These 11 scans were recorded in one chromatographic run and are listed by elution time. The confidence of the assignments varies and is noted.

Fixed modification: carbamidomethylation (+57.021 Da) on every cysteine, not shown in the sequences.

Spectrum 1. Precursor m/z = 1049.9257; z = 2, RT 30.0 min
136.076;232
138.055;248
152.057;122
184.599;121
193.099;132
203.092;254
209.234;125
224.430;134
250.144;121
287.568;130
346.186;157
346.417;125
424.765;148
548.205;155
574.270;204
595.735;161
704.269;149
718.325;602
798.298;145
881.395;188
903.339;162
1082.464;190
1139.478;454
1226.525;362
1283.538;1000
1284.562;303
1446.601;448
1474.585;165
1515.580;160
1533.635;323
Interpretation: GYGSGGSSYGSGGGSYGSGGGGGGGR, probability 90%
Peak assignments: 346.186 -> y4, 574.270 -> y8, 718.325 -> y10, 881.395 -> y11, 1082.464 -> y14, 1139.478 -> y15, 1226.525 -> y16, 1283.538 -> y17, 1446.601 -> y18, 1533.635 -> y19, 548.205 -> b7-H2O, 193.099 -> a2, 136.076 -> imm Y

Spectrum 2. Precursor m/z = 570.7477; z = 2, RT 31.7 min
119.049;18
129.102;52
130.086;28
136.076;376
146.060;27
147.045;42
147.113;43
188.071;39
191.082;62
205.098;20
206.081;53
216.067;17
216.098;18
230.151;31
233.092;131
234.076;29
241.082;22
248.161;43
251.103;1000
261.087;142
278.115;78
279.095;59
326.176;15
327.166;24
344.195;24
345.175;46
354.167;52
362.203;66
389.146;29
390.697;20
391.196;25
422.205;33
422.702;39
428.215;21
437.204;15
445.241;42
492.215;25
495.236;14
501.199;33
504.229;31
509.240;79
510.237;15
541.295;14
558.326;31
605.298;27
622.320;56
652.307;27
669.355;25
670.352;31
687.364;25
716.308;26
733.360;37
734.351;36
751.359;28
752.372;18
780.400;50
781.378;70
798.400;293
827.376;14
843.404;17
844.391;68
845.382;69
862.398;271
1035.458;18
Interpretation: no confident match

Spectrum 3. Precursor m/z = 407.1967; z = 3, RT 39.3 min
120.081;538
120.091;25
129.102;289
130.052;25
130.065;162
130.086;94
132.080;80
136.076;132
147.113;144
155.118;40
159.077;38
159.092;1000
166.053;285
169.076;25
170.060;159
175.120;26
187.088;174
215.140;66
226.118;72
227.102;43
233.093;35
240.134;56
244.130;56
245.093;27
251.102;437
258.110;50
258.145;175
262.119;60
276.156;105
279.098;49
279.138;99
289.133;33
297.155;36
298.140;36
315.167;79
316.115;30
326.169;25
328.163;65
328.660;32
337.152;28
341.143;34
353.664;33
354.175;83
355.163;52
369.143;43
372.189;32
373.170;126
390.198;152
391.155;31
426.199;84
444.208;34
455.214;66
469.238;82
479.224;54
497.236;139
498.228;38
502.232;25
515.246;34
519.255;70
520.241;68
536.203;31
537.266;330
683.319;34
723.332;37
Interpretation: KDAE(-h2o)AWFNEK, probability 85%; or other, probability 15%
Peak assignments: 147.113 -> y1, 276.156 -> y2, 390.198 -> y3, 537.266 -> y4, 244.130 -> b2, 315.167 -> b3, 426.199 -> b4, 497.236 -> b5, 683.319 -> b6, 129.102 -> y1-H2O, 130.086 -> y1-NH3, 258.145 -> y2-H2O, 372.189 -> y3-H2O, 373.170 -> y3-NH3, 187.088 -> y3-NH3²⁺, 519.255 -> y4-H2O, 520.241 -> y4-NH3, 353.664 -> y5-NH3²⁺, 444.208 -> y7-H2O²⁺, 226.118 -> b2-H2O, 227.102 -> b2-NH3, 297.155 -> b3-H2O, 298.140 -> b3-NH3, 479.224 -> b5-H2O, 469.238 -> a5, 262.119 -> int FN, 369.143 -> int DAE(-h2o)A, 120.081 -> imm F, 159.092 -> imm W

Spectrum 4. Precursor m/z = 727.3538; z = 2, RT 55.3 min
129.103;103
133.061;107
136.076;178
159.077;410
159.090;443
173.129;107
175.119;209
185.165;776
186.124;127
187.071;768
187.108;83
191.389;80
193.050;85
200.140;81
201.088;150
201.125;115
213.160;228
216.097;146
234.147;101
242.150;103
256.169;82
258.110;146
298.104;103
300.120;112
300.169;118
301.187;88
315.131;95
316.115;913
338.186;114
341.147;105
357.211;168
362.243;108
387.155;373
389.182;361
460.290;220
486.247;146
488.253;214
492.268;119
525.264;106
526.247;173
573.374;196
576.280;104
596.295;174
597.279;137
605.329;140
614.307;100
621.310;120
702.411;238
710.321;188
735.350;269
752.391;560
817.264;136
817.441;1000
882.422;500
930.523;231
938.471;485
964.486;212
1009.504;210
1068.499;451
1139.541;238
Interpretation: unknown

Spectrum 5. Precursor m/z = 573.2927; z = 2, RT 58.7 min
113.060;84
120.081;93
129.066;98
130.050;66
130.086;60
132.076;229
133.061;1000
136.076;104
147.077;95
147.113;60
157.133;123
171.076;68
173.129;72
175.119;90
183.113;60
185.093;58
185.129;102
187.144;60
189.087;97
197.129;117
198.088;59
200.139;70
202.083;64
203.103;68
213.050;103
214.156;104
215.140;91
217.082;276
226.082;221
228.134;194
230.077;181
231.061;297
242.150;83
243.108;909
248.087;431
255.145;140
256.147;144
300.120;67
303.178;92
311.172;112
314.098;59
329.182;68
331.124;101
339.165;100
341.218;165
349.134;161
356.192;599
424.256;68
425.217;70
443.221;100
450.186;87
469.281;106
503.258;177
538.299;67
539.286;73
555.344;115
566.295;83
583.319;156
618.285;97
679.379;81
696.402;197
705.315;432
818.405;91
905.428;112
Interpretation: NQILNLTTDN, probability 99%
Peak assignments: 133.061 -> y1, 248.087 -> y2, 349.134 -> y3, 450.186 -> y4, 243.108 -> b2, 356.192 -> b3, 469.281 -> b4, 583.319 -> b5, 696.402 -> b6, 230.077 -> y2-H2O, 231.061 -> y2-NH3, 331.124 -> y3-H2O, 226.082 -> b2-NH3, 339.165 -> b3-NH3, 566.295 -> b5-NH3, 679.379 -> b6-NH3, 185.093 -> int TT-H2O, 187.144 -> int LT-CO, 189.087 -> int TD-CO, 197.129 -> int LT-H2O, 200.139 -> int LN-CO, 203.103 -> int TT, 214.156 -> int QI-CO, 215.140 -> int LT, 217.082 -> int TD, 228.134 -> int LN, 242.150 -> int QI, 311.172 -> int NLT-H2O, 329.182 -> int NLT, 341.218 -> int ILN

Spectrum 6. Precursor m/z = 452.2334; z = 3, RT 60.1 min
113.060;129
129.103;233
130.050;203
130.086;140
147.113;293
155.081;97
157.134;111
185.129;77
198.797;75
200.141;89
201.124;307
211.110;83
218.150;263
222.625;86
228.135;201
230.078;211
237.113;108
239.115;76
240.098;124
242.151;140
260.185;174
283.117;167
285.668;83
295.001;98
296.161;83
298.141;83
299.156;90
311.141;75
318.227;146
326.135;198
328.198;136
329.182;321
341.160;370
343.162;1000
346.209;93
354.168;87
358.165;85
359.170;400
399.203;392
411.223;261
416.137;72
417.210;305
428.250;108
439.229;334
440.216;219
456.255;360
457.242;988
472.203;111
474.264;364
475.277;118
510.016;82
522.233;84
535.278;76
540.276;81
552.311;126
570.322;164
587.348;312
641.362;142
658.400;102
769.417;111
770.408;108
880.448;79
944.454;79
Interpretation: unassigned

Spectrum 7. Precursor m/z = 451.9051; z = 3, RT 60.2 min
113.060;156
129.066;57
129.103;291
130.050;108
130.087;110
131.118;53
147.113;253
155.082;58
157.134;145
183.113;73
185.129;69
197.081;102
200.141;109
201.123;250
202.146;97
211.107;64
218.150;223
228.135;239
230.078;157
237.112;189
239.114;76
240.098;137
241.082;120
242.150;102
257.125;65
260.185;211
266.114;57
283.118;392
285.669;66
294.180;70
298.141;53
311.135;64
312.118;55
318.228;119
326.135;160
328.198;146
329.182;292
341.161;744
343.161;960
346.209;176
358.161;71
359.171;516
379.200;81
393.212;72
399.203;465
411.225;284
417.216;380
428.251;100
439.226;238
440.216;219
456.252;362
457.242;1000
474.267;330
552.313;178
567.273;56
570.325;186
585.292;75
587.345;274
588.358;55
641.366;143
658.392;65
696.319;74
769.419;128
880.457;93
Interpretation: LNDLEE(-h2o)ALQQAK, probability 75%; or LNDLE(-h2o)EALQQAK, probability 15%
Peak assignments (top candidate): 147.113 -> y1, 218.150 -> y2, 346.209 -> y3, 474.267 -> y4, 587.345 -> y5, 294.180 -> y5²⁺, 658.392 -> y6, 769.419 -> y7, 228.135 -> b2, 343.161 -> b3, 456.252 -> b4, 585.292 -> b5, 696.319 -> b6, 129.103 -> y1-H2O, 130.087 -> y1-NH3, 201.123 -> y2-NH3, 328.198 -> y3-H2O, 329.182 -> y3-NH3, 457.242 -> y4-NH3, 570.325 -> y5-NH3, 285.669 -> y5-NH3²⁺, 641.366 -> y6-NH3, 211.107 -> b2-NH3, 326.135 -> b3-NH3, 439.226 -> b4-NH3, 567.273 -> b5-H2O, 200.141 -> a2, 428.251 -> a4, 157.134 -> int AL-CO, 185.129 -> int AL, 230.078 -> int ND, 241.082 -> int EE(-h2o), 242.150 -> int LQ, 257.125 -> int QQ, 312.118 -> int EE(-h2o)A, 358.161 -> int DLE

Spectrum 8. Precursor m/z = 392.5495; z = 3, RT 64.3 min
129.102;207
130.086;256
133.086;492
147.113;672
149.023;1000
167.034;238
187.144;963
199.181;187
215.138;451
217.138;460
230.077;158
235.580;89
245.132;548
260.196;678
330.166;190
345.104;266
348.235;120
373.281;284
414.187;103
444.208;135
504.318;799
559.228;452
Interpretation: TLN(deam)NDIMLIK, probability 65%; or TLNN(deam)DIMLIK, probability 30%
Peak assignments (top candidate): 147.113 -> y1, 260.196 -> y2, 373.281 -> y3, 187.144 -> y3²⁺, 504.318 -> y4, 215.138 -> b2, 330.166 -> b3, 444.208 -> b4, 559.228 -> b5, 129.102 -> y1-H2O, 130.086 -> y1-NH3, 217.138 -> int IM-CO, 230.077 -> int N(deam)N, 245.132 -> int IM, 345.104 -> int N(deam)ND

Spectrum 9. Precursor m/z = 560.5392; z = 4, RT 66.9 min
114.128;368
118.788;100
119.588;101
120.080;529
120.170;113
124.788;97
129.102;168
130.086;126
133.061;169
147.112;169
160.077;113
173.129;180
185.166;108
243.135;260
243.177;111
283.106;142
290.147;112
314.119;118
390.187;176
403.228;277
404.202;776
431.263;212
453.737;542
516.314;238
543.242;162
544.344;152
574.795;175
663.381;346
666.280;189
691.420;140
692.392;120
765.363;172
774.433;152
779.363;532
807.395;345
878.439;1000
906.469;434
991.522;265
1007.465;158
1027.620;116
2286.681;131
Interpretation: LGE(me)HNIEVLEGNEQFINAAK, probability 20%; or LGEHNIE(me)VLEGNEQFINAAK, probability 20%; or other, probability 60%
Peak assignments (top candidate): 147.112 -> y1, 403.228 -> y4, 516.314 -> y5, 663.381 -> y6, 807.395 -> b7, 404.202 -> b7²⁺, 906.469 -> b8, 453.737 -> b8²⁺, 574.795 -> b10²⁺, 129.102 -> y1-H2O, 130.086 -> y1-NH3, 120.080 -> imm F

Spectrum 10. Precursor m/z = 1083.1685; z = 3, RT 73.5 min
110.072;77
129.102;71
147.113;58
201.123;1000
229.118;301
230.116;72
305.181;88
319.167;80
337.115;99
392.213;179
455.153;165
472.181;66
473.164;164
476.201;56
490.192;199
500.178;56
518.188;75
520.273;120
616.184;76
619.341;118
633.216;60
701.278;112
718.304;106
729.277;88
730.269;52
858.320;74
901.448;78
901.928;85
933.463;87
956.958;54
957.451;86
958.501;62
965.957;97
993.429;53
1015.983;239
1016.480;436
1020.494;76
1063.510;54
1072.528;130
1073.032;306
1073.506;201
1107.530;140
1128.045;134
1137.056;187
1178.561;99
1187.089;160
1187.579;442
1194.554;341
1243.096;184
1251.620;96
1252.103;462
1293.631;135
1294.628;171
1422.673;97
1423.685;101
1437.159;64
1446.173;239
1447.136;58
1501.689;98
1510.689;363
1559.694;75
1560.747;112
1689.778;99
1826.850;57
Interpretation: DIENQYETQ(-nh3)ITQIEHEVSSSGQEVQSSAK, probability 60%; or DIEN(-nh3)QYETQITQIEHEVSSSGQEVQSSAK, probability 10%; or DIENQ(-nh3)YETQITQIEHEVSSSGQEVQSSAK, probability 5%; or other, probability 25%
Peak assignments (top candidate): 147.113 -> y1, 305.181 -> y3, 392.213 -> y4, 520.273 -> y5, 619.341 -> y6, 933.463 -> y9, 1020.494 -> y10, 1107.530 -> y11, 1194.554 -> y12, 1293.631 -> y13, 1422.673 -> y14, 1015.983 -> y19²⁺, 1072.528 -> y20²⁺, 1128.045 -> y21²⁺, 1178.561 -> y22²⁺, 1243.096 -> y23²⁺, 229.118 -> b2, 993.429 -> b8, 129.102 -> y1-H2O, 956.958 -> y18-NH3²⁺, 1063.510 -> y20-H2O²⁺, 1437.159 -> y26-NH3²⁺, 1501.689 -> y27-NH3²⁺, 201.123 -> a2, 230.116 -> int TQ, 110.072 -> imm H, 1016.480 -> y19²⁺+i, 1073.032 -> y20²⁺+i, 1294.628 -> y13+i, 1423.685 -> y14+i

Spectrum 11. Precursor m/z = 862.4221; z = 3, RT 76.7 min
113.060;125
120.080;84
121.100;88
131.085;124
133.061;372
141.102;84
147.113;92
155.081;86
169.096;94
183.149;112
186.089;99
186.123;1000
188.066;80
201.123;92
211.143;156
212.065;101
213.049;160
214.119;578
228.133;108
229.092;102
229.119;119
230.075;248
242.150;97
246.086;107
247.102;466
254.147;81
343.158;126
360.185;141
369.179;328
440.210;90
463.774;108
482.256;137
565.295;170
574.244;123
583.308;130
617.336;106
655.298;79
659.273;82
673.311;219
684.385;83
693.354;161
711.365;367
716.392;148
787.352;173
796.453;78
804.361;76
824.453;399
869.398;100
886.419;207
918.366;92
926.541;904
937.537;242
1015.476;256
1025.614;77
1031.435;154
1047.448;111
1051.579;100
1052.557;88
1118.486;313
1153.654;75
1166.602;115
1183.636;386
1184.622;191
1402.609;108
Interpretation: NVSTGDVNVEMNAAPGVDLTQLLNN, probability 90%
Peak assignments: 133.061 -> y1, 247.102 -> y2, 360.185 -> y3, 1183.636 -> y11, 214.119 -> b2, 574.244 -> b6, 673.311 -> b7, 787.352 -> b8, 886.419 -> b9, 1015.476 -> b10, 1402.609 -> b14, 229.092 -> y2-H2O, 230.075 -> y2-NH3, 343.158 -> y3-NH3, 1166.602 -> y11-NH3, 655.298 -> b7-H2O, 869.398 -> b9-NH3, 186.123 -> a2, 141.102 -> int AP-CO, 155.081 -> int PG, 169.096 -> int AP, 201.123 -> int VE-CO, 228.133 -> int LN, 229.119 -> int VE, 242.150 -> int QL, 254.147 -> int PGV, 482.256 -> int PGVDL, 583.308 -> int PGVDLT

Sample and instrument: The sample analysed here came from Homo sapiens. Kidney biopsies from children and adults with idiopathic nephrotic syndrome, classified as minimal change disease or focal segmental glomerulosclerosis across three age groups, were laser-microdissected into glomeruli and tubulointerstitium and analysed by label-free proteomics. The aim was to find proteomic patterns related to histological pattern and age. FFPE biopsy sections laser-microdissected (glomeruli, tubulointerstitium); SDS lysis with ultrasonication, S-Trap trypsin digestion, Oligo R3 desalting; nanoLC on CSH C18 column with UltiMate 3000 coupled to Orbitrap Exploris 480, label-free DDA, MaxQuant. Sample details: material: laser-microdissected kidney biopsy tissue (FFPE); clinical group: idiopathic nephrotic syndrome. Cleaved with trypsin. Fragment spectra were generated by HCD and measured on Orbitrap Exploris 480.